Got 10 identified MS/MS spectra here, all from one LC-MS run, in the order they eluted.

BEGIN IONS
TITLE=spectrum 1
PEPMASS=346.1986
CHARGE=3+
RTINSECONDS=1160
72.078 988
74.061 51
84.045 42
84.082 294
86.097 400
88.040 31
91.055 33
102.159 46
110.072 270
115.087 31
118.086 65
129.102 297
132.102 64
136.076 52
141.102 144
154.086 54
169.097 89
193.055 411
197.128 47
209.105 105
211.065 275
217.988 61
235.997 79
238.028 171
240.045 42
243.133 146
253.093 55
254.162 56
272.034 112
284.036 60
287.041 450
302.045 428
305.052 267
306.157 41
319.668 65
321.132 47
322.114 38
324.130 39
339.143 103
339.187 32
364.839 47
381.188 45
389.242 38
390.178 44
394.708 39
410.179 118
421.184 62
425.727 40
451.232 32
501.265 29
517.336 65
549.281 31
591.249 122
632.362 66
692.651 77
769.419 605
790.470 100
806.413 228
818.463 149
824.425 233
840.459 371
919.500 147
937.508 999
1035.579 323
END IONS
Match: VPAHDKKEL
Match probability: 0.99
Other candidates: n/a
Calculated mass: 1035.5713 Da | Taxon: Homo sapiens
Peak labels: 84.045: imm. E-H2O | 84.082: imm. K-NH3 | 86.097: imm. L/I | 88.040: imm. D | 110.072: imm. H | 132.102: y1 | 197.128: b2 | 243.133: y2-H2O | 306.157: internal PAH | 324.130: internal AHD | 381.188: internal HDK | 389.242: y3 | 421.184: internal PAHD | 501.265: internal DKKE | 517.336: y4 | 549.281: internal PAHDK | 632.362: y5 | 769.419: y6 | 840.459: y7 | 919.500: y8-H2O | 937.508: y8

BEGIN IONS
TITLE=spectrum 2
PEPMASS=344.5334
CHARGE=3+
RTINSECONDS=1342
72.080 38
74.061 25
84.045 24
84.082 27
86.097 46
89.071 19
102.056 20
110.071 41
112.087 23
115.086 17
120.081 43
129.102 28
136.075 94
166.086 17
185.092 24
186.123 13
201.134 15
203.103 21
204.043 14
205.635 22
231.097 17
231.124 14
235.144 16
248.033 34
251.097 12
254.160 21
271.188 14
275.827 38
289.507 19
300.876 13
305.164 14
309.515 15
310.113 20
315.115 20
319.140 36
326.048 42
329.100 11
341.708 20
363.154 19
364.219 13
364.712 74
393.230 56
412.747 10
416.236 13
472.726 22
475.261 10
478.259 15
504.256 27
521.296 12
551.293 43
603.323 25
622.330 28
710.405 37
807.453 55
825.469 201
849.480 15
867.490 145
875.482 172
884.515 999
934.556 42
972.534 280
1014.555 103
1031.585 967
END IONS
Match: RPRAGTARF
Match probability: 0.90
Other candidates: n/a
Calculated mass: 1030.5784 Da | Taxon: Homo sapiens
Peak labels: 74.061: imm. T | 112.087: imm. R-NH3 | 120.081: imm. F | 166.086: y1 | 205.635: b3++ | 254.160: b2 | 305.164: y2-NH3 | 521.296: b5-NH3 | 551.293: y5 | 622.330: y6 | 710.405: b7 | 849.480: b8-NH3 | 875.482: y8 | 1031.585: prec

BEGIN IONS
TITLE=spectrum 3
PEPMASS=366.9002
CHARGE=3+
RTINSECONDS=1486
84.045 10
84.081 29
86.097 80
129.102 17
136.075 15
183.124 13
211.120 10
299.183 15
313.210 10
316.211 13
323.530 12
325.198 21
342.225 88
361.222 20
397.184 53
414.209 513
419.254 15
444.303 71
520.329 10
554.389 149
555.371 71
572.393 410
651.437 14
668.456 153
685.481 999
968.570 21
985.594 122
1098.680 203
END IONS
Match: RAADIRRKL
Match probability: 0.90
Other candidates: n/a
Calculated mass: 1097.6782 Da | Taxon: Homo sapiens
Peak labels: 84.081: imm. K-NH3 | 86.097: imm. L/I | 211.120: b2-NH3 | 299.183: b3 | 313.210: internal RR | 361.222: prec-NH3+++ | 397.184: b4-NH3 | 414.209: b4 | 554.389: y4-H2O | 555.371: y4-NH3 | 572.393: y4 | 668.456: y5-NH3 | 685.481: y5 | 1098.680: prec

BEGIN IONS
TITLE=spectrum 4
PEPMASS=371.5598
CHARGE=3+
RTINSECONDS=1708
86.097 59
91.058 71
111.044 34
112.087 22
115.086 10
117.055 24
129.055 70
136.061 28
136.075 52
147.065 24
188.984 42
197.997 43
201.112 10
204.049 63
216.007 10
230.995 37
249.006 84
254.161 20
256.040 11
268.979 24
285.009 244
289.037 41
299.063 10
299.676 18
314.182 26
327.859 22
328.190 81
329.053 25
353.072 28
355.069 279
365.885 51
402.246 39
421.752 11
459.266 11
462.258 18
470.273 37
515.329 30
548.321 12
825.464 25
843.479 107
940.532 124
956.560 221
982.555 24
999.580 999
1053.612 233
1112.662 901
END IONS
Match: RPTSRLNRL
Match probability: 0.90
Other candidates: n/a
Calculated mass: 1111.6574 Da | Taxon: Homo sapiens
Peak labels: 86.097: imm. L/I | 112.087: imm. R-NH3 | 254.161: b2 | 299.676: b5++ | 365.885: prec-NH3+++ | 402.246: y3 | 470.273: y8-NH3++ | 515.329: y4 | 825.464: b7 | 956.560: y8 | 1112.662: prec

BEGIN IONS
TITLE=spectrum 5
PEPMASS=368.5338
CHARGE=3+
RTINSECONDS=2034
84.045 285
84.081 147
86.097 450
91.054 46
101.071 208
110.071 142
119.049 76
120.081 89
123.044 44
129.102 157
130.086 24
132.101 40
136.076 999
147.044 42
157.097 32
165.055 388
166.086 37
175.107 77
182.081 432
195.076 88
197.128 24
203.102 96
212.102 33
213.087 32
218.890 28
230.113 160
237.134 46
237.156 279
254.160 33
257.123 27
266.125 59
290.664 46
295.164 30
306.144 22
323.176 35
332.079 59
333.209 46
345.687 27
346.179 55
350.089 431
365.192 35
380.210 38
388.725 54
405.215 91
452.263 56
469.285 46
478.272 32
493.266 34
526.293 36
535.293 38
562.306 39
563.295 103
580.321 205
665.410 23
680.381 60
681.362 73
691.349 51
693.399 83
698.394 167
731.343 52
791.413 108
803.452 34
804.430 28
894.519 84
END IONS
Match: TQSKVHQLY
Match probability: 0.98
Other candidates: n/a
Calculated mass: 1102.5771 Da | Taxon: Homo sapiens
Peak labels: 84.045: imm. Q-NH3 | 84.081: imm. K-NH3 | 86.097: imm. L/I | 101.071: imm. Q | 110.071: imm. H | 136.076: imm. Y | 182.081: y1 | 212.102: b2-H2O | 213.087: b2-NH3 | 230.113: b2 | 295.164: y2 | 365.192: internal VHQ | 405.215: b7++ | 452.263: internal SKVH | 478.272: internal VHQL | 493.266: y8-NH3++ | 526.293: b5-H2O | 681.362: b6 | 791.413: b7-H2O

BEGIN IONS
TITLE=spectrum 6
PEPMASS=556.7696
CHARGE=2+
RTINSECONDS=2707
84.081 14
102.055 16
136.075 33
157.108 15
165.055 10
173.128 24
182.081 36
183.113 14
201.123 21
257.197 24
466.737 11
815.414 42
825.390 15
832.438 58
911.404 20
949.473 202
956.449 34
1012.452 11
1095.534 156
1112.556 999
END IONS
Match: RMFGPGREY
Match probability: 0.90
Other candidates: n/a
Calculated mass: 1111.5233 Da | Taxon: Homo sapiens
Peak labels: 102.055: imm. E | 136.075: imm. Y | 182.081: y1 | 825.390: y7

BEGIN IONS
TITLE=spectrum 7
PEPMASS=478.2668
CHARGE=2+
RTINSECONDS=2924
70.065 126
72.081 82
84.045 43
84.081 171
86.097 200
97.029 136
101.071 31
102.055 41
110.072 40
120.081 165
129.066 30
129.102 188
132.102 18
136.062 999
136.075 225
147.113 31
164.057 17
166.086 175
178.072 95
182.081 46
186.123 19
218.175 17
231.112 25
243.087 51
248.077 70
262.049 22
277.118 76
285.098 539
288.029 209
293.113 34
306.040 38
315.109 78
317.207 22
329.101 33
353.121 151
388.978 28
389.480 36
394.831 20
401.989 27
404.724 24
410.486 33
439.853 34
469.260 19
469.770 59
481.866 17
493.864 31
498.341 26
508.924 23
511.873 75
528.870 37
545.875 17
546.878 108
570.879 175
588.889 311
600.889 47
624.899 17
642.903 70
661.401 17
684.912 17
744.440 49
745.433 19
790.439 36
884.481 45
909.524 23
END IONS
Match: AGKKIYEF
Match probability: 0.95
Other candidates: n/a
Calculated mass: 954.5175 Da | Taxon: Homo sapiens
Peak labels: 84.045: imm. E-H2O | 84.081: imm. K-NH3 | 86.097: imm. L/I | 101.071: a2 | 102.055: imm. E | 120.081: imm. F | 129.066: b2 | 136.075: imm. Y | 166.086: y1 | 277.118: y2-H2O | 469.260: prec-H2O++ | 498.341: b5 | 661.401: b6 | 790.439: b7 | 884.481: y7

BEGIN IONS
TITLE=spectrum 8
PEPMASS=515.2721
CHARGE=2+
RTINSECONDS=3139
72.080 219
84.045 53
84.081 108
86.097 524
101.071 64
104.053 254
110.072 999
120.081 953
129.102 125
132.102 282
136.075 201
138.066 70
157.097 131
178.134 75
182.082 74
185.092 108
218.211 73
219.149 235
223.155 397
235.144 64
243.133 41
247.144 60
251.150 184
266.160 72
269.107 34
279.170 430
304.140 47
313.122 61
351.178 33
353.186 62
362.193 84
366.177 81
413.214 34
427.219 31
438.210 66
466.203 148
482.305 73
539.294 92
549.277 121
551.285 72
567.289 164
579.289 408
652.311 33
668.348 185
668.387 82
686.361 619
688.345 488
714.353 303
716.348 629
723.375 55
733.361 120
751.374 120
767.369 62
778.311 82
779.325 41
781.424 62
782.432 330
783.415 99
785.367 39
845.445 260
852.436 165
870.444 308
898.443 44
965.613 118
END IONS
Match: SPHKDSVFL
Match probability: 0.90
Other candidates: n/a
Calculated mass: 1028.5291 Da | Taxon: Homo sapiens
Peak labels: 72.080: imm. V | 84.081: imm. K-NH3 | 86.097: imm. L/I | 110.072: imm. H | 120.081: imm. F | 132.102: y1 | 157.097: a2 | 185.092: b2 | 279.170: y2 | 304.140: b3-H2O | 652.311: b6 | 723.375: a7 | 733.361: b7-H2O | 751.374: b7 | 845.445: y7 | 870.444: a8 | 898.443: b8

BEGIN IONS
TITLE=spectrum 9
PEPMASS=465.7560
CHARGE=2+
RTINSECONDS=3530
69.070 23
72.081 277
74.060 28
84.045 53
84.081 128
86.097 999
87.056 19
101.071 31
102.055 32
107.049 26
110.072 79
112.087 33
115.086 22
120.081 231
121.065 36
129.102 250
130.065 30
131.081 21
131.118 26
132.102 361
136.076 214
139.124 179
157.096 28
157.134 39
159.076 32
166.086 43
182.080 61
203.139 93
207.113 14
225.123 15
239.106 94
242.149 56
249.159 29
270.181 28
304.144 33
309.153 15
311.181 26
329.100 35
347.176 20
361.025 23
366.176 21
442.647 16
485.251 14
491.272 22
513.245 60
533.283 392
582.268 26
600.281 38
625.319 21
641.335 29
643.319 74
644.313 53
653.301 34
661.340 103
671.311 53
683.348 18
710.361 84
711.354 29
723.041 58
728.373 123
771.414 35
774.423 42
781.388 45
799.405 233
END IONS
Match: KPPNGFSAI
Match probability: 0.90
Other candidates: n/a
Calculated mass: 929.4971 Da | Taxon: Homo sapiens
Peak labels: 84.081: imm. K-NH3 | 86.097: imm. L/I | 87.056: imm. N | 120.081: imm. F | 131.081: internal SA-CO | 132.102: y1 | 159.076: internal SA | 203.139: y2 | 309.153: internal PPN | 366.176: internal PPNG | 513.245: internal PPNGF | 600.281: internal PPNGFS | 641.335: b6 | 710.361: b7-H2O | 711.354: b7-NH3 | 728.373: b7 | 771.414: a8 | 781.388: b8-H2O | 799.405: b8

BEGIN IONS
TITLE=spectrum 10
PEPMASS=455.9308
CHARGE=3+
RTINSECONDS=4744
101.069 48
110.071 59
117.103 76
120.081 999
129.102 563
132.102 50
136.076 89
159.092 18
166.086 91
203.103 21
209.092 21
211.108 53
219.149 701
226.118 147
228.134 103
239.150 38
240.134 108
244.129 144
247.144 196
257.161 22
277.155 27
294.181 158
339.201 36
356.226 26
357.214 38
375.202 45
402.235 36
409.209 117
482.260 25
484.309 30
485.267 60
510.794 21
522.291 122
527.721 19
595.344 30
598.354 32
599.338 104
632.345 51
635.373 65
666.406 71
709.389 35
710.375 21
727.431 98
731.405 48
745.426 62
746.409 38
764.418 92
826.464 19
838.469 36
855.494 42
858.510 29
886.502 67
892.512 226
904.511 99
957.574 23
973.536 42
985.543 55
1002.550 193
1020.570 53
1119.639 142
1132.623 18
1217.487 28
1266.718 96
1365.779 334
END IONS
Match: VFVQKEILDKF
Match probability: 0.99
Other candidates: n/a
Calculated mass: 1364.7704 Da | Taxon: Homo sapiens
Peak labels: 120.081: imm. F | 166.086: y1 | 219.149: a2 | 228.134: internal VQ | 244.129: internal DK | 247.144: b2 | 257.161: internal QK | 277.155: y2-NH3 | 294.181: y2 | 356.226: internal VQK | 357.214: internal LDK | 375.202: internal FVQ | 409.209: y3 | 484.309: internal KEIL | 510.794: y8++ | 522.291: y4 | 635.373: y5 | 731.405: b6 | 746.409: y6-H2O | 764.418: y6 | 892.512: y7 | 957.574: b8 | 1020.570: y8 | 1119.639: y9 | 1266.718: y10 | 1365.779: prec

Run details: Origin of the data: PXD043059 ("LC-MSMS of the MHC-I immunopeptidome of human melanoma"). Species of origin: Homo sapiens. Experimental condition: extract: MHC class I immunoprecipitated peptides. Undigested sample; no protease applied. The mass spectrometer was orbitrap.